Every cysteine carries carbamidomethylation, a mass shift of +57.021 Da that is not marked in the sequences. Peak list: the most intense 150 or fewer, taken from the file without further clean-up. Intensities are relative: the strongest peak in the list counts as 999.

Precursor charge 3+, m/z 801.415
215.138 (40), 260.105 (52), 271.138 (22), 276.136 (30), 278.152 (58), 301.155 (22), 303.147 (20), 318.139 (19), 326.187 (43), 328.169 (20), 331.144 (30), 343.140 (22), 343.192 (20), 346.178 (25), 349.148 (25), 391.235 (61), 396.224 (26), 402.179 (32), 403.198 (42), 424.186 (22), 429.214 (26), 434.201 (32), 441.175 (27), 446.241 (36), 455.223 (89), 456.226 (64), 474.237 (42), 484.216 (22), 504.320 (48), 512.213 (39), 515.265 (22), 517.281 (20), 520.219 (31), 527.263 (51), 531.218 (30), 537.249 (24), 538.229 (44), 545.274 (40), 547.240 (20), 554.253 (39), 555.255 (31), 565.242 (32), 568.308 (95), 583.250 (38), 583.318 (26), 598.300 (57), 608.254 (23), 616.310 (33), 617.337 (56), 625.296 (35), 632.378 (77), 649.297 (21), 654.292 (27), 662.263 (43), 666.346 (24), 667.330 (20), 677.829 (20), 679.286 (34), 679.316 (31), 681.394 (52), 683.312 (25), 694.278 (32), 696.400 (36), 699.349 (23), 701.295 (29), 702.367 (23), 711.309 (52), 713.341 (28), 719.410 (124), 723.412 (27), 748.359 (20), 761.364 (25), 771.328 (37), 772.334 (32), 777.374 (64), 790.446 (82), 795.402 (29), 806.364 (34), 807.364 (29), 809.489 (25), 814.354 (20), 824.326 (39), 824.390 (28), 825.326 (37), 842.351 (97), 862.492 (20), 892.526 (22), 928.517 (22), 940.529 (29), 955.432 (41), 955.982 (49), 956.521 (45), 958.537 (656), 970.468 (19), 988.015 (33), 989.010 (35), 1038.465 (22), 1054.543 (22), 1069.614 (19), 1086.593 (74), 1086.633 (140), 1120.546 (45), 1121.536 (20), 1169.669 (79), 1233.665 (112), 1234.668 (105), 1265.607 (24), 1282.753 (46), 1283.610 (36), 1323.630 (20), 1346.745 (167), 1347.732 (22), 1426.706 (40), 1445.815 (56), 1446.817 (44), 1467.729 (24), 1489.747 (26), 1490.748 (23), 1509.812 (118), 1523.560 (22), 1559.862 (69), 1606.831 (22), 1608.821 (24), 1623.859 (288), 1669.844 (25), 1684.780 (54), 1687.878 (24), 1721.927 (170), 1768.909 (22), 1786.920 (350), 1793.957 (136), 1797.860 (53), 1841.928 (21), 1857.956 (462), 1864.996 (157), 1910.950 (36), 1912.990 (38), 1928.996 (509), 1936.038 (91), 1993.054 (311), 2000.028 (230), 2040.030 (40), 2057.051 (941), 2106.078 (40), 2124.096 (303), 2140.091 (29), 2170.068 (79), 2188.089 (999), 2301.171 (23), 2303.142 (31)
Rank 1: TLMGAAAYNYIM[+15.9949]KPAASGALIMK 0.99
Formula: C107H176N26O30S3
Calculated mass: 2401.2208 Da
Matched intensity: 72%
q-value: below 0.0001
Measured neutral mass: 2401.223 Da
Order not fixed by the main ion series: P14-A15, G18-A19, M22-K23
Fragment assignments:
mz,ion
215.138,b2
260.105,MGA internal
271.138,GAAA internal
276.136,M[+15.9949]K internal
278.152,y2
328.169,b3-18
331.144,MGAA internal
346.178,b3
349.148,AYN internal
391.235,y3
403.198,b4
424.186,YIM[+15.9949] internal
441.175,YNY internal
446.241,a5
455.223,PAASGA internal
474.237,b5
504.320,y4
512.213,AYNY internal
517.281,a6
527.263,b6-18
538.229,NYIM[+15.9949] internal
545.274,b6
598.300,b7-18
616.310,b7
617.337,y12(2+)
632.378,y6
719.410,y7
761.364,b8-18
790.446,y8
795.402,prec-18(3+)
940.529,y10-18
958.537,y10
1038.465,b10-18
1069.614,y11-17
1086.633,y11
1169.669,y12-64
1233.665,y12
1234.668,y12 isotope
1282.753,y13-64
1346.745,y13
1445.815,y14-64
1446.817,y14-64 isotope
1509.812,y14
1559.862,y15-64
1606.831,y15-17
1623.859,y15
1768.909,y16-18
1786.920,y16
1793.957,y17-64
1857.956,y17
1864.996,y18-64
1928.996,y18
1936.038,y19-64
1993.054,y20-64
2000.028,y19
2040.030,y20-17
2057.051,y20
2124.096,y21-64
2170.068,y21-18
2188.089,y21
2301.171,y22

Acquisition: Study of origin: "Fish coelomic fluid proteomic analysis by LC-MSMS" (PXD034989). Digestion enzyme: trypsin. MS instrument: timsTOF Pro.